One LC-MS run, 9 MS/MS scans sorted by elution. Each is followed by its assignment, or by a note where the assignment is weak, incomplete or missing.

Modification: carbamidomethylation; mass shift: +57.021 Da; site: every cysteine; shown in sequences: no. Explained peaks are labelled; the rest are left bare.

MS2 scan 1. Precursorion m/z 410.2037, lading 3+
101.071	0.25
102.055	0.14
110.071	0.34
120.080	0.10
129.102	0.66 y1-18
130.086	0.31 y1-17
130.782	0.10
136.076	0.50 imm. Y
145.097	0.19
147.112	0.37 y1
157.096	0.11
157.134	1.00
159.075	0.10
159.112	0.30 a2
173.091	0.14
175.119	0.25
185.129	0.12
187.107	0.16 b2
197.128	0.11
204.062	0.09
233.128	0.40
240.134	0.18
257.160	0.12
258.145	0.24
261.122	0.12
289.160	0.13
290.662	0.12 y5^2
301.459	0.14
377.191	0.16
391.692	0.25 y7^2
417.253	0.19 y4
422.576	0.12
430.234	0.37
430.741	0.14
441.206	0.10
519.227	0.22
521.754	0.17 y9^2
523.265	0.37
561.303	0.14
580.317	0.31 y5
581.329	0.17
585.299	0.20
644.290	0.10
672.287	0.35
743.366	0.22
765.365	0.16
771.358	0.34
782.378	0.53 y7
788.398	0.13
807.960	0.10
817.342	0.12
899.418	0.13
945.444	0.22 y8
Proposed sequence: VSPYSDYGGRK
Confidence in the match: very high, 99%

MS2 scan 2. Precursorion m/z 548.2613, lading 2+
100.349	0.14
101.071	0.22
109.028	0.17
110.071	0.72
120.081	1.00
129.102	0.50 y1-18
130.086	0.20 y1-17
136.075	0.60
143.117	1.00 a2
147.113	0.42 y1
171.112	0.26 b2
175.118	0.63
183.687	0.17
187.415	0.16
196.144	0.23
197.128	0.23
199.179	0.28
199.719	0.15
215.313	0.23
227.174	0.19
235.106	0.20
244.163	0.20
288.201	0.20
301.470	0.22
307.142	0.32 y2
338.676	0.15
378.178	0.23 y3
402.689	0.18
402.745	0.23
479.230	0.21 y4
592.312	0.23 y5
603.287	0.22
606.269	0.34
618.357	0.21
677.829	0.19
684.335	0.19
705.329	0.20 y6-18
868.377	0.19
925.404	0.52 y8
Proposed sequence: AVSDMLTACK
Confidence in the match: very high, 99%

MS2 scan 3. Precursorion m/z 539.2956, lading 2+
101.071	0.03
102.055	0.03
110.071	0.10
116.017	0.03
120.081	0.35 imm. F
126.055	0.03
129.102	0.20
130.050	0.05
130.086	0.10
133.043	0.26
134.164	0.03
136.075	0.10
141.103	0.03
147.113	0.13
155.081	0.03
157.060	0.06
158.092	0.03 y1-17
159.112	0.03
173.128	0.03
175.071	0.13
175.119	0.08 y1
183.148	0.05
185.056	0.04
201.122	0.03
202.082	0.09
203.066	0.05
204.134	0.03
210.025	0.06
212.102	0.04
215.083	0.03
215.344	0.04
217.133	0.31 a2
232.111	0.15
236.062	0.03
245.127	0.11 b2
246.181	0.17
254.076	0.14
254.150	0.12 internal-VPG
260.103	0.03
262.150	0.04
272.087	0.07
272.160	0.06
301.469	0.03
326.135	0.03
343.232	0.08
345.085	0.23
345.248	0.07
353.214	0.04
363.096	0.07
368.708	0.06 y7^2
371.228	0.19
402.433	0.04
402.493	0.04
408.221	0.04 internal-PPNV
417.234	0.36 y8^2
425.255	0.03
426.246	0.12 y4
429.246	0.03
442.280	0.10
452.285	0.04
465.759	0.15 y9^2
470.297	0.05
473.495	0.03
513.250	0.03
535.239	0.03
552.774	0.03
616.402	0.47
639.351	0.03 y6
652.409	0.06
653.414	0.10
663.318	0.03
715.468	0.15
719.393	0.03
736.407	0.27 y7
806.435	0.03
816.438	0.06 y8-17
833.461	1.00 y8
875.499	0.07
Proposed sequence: FPPPNVPGPR
Confidence in the match: very high, 99%
Looks chimeric with: DSCVGTLVVK [z=2] - y1 147.113, b2 203.066, y2 246.181, y3 345.248, b3 363.096, y6 616.402, y7 715.468, y8 875.499

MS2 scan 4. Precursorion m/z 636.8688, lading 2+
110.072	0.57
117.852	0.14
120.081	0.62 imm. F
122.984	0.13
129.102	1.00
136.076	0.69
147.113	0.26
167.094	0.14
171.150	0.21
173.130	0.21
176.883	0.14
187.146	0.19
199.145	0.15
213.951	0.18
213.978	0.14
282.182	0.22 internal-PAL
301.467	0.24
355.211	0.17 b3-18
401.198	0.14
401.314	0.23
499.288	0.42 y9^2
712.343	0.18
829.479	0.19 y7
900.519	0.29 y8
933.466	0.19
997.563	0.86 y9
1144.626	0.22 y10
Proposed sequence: KFPALEDLALR
Confidence in the match: high, 90%

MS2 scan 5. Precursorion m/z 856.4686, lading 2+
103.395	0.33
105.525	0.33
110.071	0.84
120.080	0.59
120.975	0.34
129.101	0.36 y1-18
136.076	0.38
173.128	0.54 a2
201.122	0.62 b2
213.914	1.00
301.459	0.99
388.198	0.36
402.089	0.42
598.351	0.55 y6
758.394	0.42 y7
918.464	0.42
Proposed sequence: TVVEALDILCPSGPIK
Confidence in the match: low, 60%

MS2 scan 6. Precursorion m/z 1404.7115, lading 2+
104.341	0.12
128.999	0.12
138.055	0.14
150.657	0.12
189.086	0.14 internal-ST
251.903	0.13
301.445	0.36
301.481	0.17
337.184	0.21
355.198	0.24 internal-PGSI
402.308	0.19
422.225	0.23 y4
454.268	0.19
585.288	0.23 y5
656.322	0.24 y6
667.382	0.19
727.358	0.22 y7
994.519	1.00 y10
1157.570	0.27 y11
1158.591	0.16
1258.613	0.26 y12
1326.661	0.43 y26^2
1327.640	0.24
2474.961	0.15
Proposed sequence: GVPGSIVNVSSMVSHVTYPGLAAYSSTK
Confidence in the match: high, 90%

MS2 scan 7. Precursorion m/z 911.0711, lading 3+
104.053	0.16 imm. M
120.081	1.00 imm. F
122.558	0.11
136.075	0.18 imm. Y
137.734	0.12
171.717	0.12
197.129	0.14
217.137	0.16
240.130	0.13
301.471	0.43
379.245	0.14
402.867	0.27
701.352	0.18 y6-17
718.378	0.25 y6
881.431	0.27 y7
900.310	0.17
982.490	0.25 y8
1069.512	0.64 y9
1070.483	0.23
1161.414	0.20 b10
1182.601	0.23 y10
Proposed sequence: FGSYCPTMCGIAGFLSTYQNTVEK
Confidence in the match: high, 90%

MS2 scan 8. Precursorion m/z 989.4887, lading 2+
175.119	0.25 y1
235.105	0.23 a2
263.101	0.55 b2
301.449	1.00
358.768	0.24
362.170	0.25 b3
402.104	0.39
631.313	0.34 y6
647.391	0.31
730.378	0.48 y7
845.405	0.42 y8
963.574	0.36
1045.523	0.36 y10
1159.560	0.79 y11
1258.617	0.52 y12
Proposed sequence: DFVMNLVNSLDVGGDNIR
Confidence in the match: very high, 99%

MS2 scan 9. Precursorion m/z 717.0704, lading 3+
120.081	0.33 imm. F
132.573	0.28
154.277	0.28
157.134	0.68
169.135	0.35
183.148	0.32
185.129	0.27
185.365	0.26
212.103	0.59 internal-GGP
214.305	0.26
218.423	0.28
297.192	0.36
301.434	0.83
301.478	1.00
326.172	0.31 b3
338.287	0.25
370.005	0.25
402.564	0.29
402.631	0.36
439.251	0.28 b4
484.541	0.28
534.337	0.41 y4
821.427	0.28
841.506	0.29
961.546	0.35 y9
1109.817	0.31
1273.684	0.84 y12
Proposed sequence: [Gln->pyro-Glu]-QLTLLGGPIPNTGAALDFVLR
Confidence in the match: high, 90%

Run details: Species: Sus scrofa domesticus. Digestion protease: trypsin. Spectra were acquired by HCD fragmentation; the instrument was Q Exactive HF.